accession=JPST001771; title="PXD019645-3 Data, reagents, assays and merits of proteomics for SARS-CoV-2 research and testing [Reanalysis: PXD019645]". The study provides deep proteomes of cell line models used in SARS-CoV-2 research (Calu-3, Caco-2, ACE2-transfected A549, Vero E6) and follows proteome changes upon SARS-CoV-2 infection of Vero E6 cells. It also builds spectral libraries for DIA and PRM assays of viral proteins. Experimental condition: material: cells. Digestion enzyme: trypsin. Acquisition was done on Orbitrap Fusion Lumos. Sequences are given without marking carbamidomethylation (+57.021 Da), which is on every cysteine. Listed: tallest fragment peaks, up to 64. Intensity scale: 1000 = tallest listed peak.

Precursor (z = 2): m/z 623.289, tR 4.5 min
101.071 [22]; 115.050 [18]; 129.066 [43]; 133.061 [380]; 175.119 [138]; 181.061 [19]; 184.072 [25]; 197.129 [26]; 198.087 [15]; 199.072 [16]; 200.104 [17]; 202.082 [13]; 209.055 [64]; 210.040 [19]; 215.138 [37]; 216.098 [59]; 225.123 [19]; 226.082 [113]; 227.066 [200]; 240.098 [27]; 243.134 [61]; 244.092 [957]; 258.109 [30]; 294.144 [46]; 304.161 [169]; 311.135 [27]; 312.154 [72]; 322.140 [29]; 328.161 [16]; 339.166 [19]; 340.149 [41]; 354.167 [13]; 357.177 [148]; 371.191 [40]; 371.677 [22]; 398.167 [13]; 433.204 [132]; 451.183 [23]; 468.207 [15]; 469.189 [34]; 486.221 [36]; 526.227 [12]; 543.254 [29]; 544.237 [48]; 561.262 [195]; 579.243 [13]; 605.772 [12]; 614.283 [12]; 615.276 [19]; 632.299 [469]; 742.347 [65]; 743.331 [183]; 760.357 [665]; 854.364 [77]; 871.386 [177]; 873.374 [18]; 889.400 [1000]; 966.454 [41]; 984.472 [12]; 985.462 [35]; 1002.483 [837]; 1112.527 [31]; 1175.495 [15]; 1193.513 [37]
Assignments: Q immonium = 101.071 | y1+ = 175.119 | int QA = 200.104 | int LE-CO = 215.138 | a2+ = 216.098 | int LE-H2O = 225.123 | b2-H2O+ = 226.082 | b2-NH3+ = 227.066 | int EQ-H2O = 240.098 | int LE = 243.134 | b2+ = 244.092 | int EQ = 258.109 | y2+ = 304.161 | int QAQ = 328.161 | b3-H2O+ = 339.166 | b3-NH3+ = 340.149 | b3+ = 357.177 | int QLE = 371.191 | y6-H2O++ = 371.677 | y3+ = 433.204 | b4-H2O+ = 468.207 | b4-NH3+ = 469.189 | b4+ = 486.221 | y4-H2O+ = 543.254 | y4-NH3+ = 544.237 | y4+ = 561.262 | b5+ = 614.283 | y5-NH3+ = 615.276 | y5+ = 632.299 | y6-H2O+ = 742.347 | y6-NH3+ = 743.331 | y6+ = 760.357 | y7-H2O+ = 871.386 | y7+ = 889.400 | y8-H2O+ = 984.472 | y8-NH3+ = 985.462 | y8+ = 1002.483 | y9-H2O+ = 1112.527
Peptide call: DQLEQAQEER
How sure: almost certain, 99%
Bond coverage: 8 of 9; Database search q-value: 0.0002; Observed mass: 1244.563 Da